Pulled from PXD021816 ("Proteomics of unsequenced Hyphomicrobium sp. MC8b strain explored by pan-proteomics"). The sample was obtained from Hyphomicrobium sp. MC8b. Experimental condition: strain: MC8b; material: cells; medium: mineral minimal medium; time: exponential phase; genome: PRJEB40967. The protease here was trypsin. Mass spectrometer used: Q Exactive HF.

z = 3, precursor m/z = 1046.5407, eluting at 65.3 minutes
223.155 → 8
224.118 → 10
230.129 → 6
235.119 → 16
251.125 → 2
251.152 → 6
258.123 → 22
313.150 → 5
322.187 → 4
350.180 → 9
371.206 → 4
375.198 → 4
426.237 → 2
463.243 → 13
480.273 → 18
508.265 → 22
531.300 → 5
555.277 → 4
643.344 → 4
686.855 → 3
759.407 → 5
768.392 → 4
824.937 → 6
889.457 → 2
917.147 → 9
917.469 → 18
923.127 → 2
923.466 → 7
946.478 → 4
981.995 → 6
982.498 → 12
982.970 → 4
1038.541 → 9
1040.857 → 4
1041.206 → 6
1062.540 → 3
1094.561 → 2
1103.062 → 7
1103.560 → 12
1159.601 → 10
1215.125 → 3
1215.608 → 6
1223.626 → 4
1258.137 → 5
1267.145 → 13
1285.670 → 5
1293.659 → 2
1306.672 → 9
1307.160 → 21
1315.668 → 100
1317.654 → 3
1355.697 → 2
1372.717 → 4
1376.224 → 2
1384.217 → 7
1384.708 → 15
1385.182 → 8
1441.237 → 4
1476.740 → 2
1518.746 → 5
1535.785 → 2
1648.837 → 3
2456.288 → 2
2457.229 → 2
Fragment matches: none made
Peptide: not identified
Neutral mass: 3136.600 Da